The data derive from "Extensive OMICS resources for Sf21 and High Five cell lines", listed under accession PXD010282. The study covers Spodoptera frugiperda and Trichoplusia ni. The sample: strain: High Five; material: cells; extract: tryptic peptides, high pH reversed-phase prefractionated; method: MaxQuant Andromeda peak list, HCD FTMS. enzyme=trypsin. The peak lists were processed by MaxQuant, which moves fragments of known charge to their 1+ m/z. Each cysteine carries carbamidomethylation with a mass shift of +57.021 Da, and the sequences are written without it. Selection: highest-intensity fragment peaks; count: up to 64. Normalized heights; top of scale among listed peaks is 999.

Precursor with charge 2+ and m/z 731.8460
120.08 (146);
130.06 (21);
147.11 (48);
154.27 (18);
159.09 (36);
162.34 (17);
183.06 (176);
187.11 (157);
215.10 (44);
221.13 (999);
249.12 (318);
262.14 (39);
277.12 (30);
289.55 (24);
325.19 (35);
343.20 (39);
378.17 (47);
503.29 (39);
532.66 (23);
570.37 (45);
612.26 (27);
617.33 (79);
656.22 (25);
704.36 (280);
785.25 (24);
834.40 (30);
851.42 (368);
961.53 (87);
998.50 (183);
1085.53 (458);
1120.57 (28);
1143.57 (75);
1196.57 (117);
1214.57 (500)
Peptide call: TFESFFSNQLDK
Confidence: very strong, 99%
Chemical formula: C67H95N15O22; Calculated monoisotopic mass: 1461.6776 Da; Precursor error: -0.1 ppm; Matched intensity: 81%; Backbone bonds with an ion: 9 of 11
Peak assignments: 147.11 [y1] | 262.14 [y2] | 503.29 [y4] | 617.33 [y5] | 704.36 [y6] | 851.42 [y7] | 998.50 [y8] | 1085.53 [y9] | 1214.57 [y10] | 249.12 [b2] | 378.17 [b3] | 612.26 [b5] | 834.40 [y7-NH3] | 1196.57 [y10-H2O] | 221.13 [a2] | 277.12 [internal FE] | 120.08 [imm F]